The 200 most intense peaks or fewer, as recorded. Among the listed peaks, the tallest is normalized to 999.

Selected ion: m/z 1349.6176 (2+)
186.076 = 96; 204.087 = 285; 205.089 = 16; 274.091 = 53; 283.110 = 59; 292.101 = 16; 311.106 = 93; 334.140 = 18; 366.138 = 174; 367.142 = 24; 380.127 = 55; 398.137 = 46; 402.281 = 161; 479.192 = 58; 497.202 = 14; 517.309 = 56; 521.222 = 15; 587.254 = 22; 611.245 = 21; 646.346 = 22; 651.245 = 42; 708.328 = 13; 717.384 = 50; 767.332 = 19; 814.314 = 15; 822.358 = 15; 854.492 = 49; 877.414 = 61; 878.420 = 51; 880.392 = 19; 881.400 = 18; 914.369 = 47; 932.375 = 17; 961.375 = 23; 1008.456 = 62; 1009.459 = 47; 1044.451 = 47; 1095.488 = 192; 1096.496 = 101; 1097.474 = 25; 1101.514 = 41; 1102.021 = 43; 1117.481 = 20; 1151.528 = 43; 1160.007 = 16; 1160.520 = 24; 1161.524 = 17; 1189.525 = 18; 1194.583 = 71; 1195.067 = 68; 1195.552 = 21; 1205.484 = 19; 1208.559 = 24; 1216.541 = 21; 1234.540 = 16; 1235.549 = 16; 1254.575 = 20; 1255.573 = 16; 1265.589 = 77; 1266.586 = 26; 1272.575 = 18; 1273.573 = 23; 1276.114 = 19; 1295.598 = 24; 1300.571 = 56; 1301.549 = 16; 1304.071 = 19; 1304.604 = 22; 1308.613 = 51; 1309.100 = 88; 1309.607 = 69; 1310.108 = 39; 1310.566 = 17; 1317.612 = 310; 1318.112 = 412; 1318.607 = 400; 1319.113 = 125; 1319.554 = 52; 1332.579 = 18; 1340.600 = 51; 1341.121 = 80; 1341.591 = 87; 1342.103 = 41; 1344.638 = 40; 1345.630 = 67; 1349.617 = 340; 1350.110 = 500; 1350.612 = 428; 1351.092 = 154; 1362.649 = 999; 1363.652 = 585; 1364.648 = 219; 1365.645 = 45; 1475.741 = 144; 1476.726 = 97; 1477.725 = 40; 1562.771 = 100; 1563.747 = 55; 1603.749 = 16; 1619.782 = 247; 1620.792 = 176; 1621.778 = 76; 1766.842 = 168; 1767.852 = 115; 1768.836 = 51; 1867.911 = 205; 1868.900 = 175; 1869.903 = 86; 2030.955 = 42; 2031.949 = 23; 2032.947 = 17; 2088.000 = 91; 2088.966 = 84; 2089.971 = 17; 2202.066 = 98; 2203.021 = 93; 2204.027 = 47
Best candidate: M[Oxidation]YSVNGYTFGSLPGLSMC[Carbamidomethyl]AEDRVK
P(correct): 99%
Not ruled out: nothing close
Modifications: oxidation on M1 and carbamidomethylation on C18
Theoretical neutral mass: 2697.2237 Da
Mass error: -1.1 ppm
Share of listed intensity explained: 75%
Bonds covered: 21 of 23
From protein: Ceruloplasmin (CP, P00450)
Protein's organism: Homo sapiens
Interpreted peaks: 1362.649: y12; 1363.652: y12 13C; 1350.110: precursor 2+ 13C; 1350.612: precursor 2+ 13C2; 1318.112: precursor-CH4SO 2+ 13C; 1318.607: precursor-CH4SO 2+ 13C2; 1349.617: precursor 2+; 1317.612: precursor-CH4SO 2+; 1619.782: y15; 1364.648: y12 13C2; 1867.911: y17; 1095.488: y9; 1620.792: y15 13C; 1868.900: y17 13C; 1766.842: y16; 402.281: y3; 1475.741: y13; 1319.113: precursor-CH4SO 2+ 13C3; 1767.852: y16 13C; 1096.496: y9 13C; 1562.771: y14; 311.106: b2; 2088.000: y19; 1869.903: y17 13C2; 1341.121: precursor-NH3 2+; 1265.589: y11; 1194.583: y22 2+; 1345.630: y12-NH3; 1008.456: y8; 877.414: y7; 283.110: a2; 479.192: b4-H2O; 517.309: y4; 380.127: b3-H2O; 1319.554: b12-NH3; 1340.600: precursor-H2O 2+; 878.420: y7 13C; 717.384: y6; 914.369: b8-H2O; 1009.459: y8 13C; 398.137: b3; 1365.645: y12 13C3; 1102.021: y20 2+ 13C; 651.245: b6-NH3; 2030.955: y18; 1101.514: y20 2+; 1344.638: y12-H2O; 1266.586: y11 13C; 1208.559: y10; 2031.949: y18 13C; 646.346: y5; 611.245: b5; 1205.484: b11-H2O; 767.332: b7-CH4SO; 1276.114: y23 2+; 334.140: b3-CH4SO; 2032.947: y18 13C2; 932.375: b8; 1603.749: b15; 814.314: b7-NH3; 497.202: b4

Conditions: The sample was prepared from Homo sapiens. Conditions of this sample: material: depleted plasma; time: baseline; treatment: none (pre-treatment); clinical group: axial spondyloarthritis, responder. For digestion, trypsin was used. The mass spectrometer was Q Exactive HF.